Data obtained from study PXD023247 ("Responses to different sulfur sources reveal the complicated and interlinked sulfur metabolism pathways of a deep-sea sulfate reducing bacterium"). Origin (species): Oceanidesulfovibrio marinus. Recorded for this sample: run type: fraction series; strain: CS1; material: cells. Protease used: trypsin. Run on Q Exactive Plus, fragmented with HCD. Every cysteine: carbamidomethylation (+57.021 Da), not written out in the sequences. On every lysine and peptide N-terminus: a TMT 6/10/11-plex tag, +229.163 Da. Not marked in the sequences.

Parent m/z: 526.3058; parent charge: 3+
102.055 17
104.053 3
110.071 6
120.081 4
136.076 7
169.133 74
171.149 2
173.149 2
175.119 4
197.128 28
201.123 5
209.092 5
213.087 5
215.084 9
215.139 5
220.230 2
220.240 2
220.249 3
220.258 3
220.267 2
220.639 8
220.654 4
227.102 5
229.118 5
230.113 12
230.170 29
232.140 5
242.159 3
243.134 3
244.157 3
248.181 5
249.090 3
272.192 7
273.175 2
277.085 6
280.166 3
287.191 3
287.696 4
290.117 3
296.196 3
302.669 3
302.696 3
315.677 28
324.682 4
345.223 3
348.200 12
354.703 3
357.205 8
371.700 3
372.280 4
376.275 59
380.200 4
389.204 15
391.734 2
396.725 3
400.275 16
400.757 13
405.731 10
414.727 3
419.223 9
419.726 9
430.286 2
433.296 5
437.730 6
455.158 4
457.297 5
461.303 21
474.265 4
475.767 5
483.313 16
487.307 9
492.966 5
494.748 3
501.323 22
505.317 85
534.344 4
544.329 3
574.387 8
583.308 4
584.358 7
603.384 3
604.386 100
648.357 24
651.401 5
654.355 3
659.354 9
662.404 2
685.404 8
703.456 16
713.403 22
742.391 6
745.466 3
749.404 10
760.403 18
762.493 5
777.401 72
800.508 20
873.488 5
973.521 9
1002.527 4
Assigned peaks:
m/z 376.28: y1
m/z 505.32: y2
m/z 604.39: y3
m/z 302.70: y3++
m/z 703.46: y4
m/z 800.51: y5
m/z 400.76: y5++
m/z 287.19: b1
m/z 400.28: b2
m/z 501.32: b3
m/z 648.36: b4
m/z 777.40: b5
m/z 973.52: b7
m/z 487.31: y2-H2O
m/z 244.16: y2-H2O++
m/z 483.31: b3-H2O
m/z 584.36: b4-CH4SO
m/z 713.40: b5-CH4SO
m/z 372.28: a2
m/z 749.40: a5
m/z 169.13: int(PV-CO)
m/z 197.13: int(PV)
m/z 201.12: int(VE-CO)
m/z 209.09: int(EP-H2O)
m/z 215.14: int(IT)
m/z 227.10: int(EP)
m/z 229.12: int(VE)
m/z 249.09: int(TM(ox))
m/z 277.09: int(M(ox)E)
m/z 296.20: int(PVV)
m/z 102.06: immonium E
m/z 104.05: immonium M
m/z 230.17: whole tag
Peptide call: GITM(ox)EPVVEK
Reliability: 0.99
Alternative assignments: -
Modified residues: oxidation on M4; Chemical formula: C64[13C]8H123N13[15N]2O21S; Intensity explained: 65%; Bond coverage: 9 of 9; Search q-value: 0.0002; Source protein: Uncharacterized protein (DQK91_05520, A0A6P1ZLS7); Position in protein: 20-29; Protein's organism: Oceanidesulfovibrio marinus; Order not fixed by the main ion series: none